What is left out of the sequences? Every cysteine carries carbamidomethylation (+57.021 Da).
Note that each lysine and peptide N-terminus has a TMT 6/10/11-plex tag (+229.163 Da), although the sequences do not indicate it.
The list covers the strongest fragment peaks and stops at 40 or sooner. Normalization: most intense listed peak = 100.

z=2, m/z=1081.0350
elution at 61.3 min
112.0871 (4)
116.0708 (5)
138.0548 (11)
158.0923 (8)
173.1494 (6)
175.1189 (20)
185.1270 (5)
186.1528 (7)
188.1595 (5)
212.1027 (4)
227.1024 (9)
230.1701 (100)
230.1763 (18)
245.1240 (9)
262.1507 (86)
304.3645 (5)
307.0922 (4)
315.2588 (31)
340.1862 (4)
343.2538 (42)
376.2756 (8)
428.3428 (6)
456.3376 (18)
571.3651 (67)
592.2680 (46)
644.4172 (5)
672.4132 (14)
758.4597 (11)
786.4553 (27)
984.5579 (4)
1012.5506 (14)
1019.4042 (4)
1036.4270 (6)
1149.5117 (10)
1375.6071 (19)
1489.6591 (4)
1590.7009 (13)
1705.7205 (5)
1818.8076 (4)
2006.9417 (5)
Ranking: {"LLDTNPEINQSDSQDSR": 0.99}
Modifications: only the fixed ones | Formula: C85[13C]4H146N25[15N]O36 | Precursor error: +2.6 ppm | Bond coverage: 10 of 16 | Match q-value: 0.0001 | Species: Homo sapiens
Fragment annotation: {"230.1701": "cleaved tag", "262.1507": "y2", "571.3651": "b3", "592.2680": "y5", "343.2538": "b1", "315.2588": "a1", "786.4553": "b5", "175.1189": "y1", "1375.6071": "y12", "456.3376": "b2", "1012.5506": "b7", "672.4132": "b4", "1590.7009": "y14", "758.4597": "a5", "1149.5117": "y10", "227.1024": "int. PE", "245.1240": "y2-17", "158.0923": "y1-17", "428.3428": "a2", "1036.4270": "y9", "644.4172": "a4", "1705.7205": "y15", "340.1862": "int. PEI", "1818.8076": "y16", "212.1027": "int. NP", "1019.4042": "y9-17", "984.5579": "a7", "112.0871": "immonium R-17", "1489.6591": "y13"}

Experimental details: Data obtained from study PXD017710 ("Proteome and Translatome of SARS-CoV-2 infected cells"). This sample is of Homo sapiens origin. Recorded for this sample: run type: fraction series; material: cells; fraction: 1. The protease here was trypsin. Note that the data were acquired on Q Exactive HF with HCD fragmentation.